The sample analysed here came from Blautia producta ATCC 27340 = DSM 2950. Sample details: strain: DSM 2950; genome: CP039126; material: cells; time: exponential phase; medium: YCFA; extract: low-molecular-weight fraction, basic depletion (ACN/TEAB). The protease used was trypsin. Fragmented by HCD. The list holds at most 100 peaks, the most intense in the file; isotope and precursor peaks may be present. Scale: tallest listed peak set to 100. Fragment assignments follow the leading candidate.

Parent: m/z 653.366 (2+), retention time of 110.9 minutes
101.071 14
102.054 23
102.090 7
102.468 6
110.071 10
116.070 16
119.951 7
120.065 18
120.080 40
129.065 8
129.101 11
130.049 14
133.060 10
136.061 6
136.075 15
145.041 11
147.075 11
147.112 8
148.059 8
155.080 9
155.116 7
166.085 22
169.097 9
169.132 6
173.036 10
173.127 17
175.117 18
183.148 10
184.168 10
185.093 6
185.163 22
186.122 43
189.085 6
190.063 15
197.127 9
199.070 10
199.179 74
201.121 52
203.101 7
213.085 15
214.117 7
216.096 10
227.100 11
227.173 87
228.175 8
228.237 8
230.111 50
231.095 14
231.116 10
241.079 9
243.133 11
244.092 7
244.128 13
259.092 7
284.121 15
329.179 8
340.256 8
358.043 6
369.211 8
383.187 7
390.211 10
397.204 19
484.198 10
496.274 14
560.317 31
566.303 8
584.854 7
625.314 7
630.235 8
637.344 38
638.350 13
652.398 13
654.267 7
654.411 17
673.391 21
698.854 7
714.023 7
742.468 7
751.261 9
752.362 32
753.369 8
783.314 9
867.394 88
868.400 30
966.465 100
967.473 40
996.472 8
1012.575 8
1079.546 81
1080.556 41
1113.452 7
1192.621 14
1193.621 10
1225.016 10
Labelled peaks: y8 = 966.465; y7 = 867.394; b2 = 227.173; y9 = 1079.546; a2 = 199.179; y9 isotope = 1080.556; imm. F = 120.080; y8 isotope = 967.473; y5 = 637.344; y6 = 752.362; y7 isotope = 868.400; y1 = 175.117; y10 = 1192.621; y5 isotope = 638.350; y10 isotope = 1193.621; y6 isotope = 753.369; b3 = 340.256; b2 isotope = 228.175; y4 = 566.303
Matches: {"ILIVDDALFMR": 0.99}
Modifications: none | Chemical formula: C60H100N14O16S | Calculated monoisotopic mass: 1304.7162 Da | Backbone bonds with an ion: 8 of 10 | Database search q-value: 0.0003 | Protein match: Stage 0 sporulation protein A homolog (GXM18_04185, A0ABX6J3U1) | Protein positions: 5-15 | Species: Blautia producta | Observed mass: 1304.717 Da | Order not fixed by the main ion series: L8-M10